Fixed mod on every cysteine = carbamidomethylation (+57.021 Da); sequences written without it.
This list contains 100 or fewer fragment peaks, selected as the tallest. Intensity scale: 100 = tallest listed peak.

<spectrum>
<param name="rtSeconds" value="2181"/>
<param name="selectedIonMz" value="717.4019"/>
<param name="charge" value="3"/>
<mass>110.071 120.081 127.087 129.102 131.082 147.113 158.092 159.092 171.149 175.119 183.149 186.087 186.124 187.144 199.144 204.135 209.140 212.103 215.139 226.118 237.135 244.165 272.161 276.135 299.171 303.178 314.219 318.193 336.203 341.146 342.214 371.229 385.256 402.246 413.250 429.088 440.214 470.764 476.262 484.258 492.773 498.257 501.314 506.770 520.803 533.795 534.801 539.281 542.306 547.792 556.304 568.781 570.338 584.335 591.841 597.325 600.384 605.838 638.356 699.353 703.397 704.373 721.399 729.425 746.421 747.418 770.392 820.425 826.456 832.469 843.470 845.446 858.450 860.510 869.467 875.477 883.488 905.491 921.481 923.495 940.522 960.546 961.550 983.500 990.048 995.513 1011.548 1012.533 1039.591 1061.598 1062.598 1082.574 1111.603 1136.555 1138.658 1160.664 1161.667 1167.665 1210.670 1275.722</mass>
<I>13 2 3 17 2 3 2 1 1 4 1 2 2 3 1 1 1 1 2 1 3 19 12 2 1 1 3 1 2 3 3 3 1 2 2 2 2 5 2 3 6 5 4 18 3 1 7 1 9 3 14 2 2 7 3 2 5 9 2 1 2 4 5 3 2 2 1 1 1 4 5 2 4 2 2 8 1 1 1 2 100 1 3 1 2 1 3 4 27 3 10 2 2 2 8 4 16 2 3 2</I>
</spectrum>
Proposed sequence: KGGVASGFK(+43.01)HVVPNEVVVQR
Posterior probability: 98%
Modified residues: carbamylation on K9 | Calculated monoisotopic mass: 2149.1756 Da | Precursor mass error: +3.8 ppm | Cleavages seen: 16 of 19 | Taxon: Homo sapiens | Neutral mass: 2149.184 Da
Marked peaks:
* 110.071 = Imm-H
* 120.081 = Imm-F
* 158.092 = y1-NH3
* 171.149 = internal VV-CO
* 175.119 = y1
* 186.124 = b2
* 199.144 = internal VV
* 209.140 = internal HV-CO
* 212.103 = internal PN
* 226.118 = b3-NH3
* 237.135 = internal HV
* 303.178 = y2
* 314.219 = a4
* 336.203 = internal HVV
* 341.146 = internal PNE
* 342.214 = b4
* 385.256 = a5
* 402.246 = y3
* 413.250 = b5
* 440.214 = internal VPNE
* 470.764 = y8++
* 498.257 = b10-NH3++
* 501.314 = y4
* 506.770 = b10++
* 539.281 = internal PNEVV
* 547.792 = b11-NH3++
* 556.304 = b11++
* 597.325 = b12-NH3++
* 600.384 = y5
* 605.838 = b12++
* 638.356 = y11++
* 704.373 = b8
* 729.425 = y6
* 843.470 = y7
* 858.450 = b9-NH3
* 869.467 = y15++
* 875.477 = b9
* 923.495 = y8-NH3
* 940.522 = y8
* 995.513 = b10-NH3
* 1011.548 = y19++
* 1012.533 = b10
* 1039.591 = y9
* 1111.603 = b11
* 1138.658 = y10
* 1210.670 = b12
* 1275.722 = y11

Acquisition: The sample was sourced from Homo sapiens. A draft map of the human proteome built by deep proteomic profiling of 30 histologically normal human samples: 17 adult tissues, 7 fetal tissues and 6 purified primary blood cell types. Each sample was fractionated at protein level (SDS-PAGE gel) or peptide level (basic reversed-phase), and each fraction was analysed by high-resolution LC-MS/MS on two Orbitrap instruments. Conditions of this sample: clinical group: histologically normal; time: adult; material: platelets; extract: SDS-PAGE gel protein fractionation; method: gel fractionation, LTQ Orbitrap Velos; fraction: 32. Digest: trypsin. The data were collected using HCD fragmentation.